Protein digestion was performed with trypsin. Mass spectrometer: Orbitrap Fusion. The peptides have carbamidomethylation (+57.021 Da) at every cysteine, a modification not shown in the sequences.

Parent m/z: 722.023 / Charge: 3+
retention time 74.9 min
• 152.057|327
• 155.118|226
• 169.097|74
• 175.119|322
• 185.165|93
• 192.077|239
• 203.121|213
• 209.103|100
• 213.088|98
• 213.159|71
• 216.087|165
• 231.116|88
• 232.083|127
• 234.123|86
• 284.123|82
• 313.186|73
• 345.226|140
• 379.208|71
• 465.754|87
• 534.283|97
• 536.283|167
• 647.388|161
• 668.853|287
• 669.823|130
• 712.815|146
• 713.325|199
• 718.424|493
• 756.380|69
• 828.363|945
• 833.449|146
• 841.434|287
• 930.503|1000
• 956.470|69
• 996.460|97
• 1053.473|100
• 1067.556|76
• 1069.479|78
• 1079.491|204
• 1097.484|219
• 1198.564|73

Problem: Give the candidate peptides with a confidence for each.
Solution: SPWRDADPATHPDAPYVIR - firm

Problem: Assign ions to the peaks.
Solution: y8 at 930.503, b7 at 828.363, y6 at 718.424, y1 at 175.119, y12^2+ at 668.853, b10-18 at 1079.491, y5 at 647.388, y7 at 833.449, int DP at 213.088, y9^2+ at 534.283, b9 at 996.460, int VI-28 at 185.165, y8^2+ at 465.754, int ADP at 284.123, y9 at 1067.556, int PA at 169.097, int VI at 213.159

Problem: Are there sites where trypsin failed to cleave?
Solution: Count: 1. Location: after R4.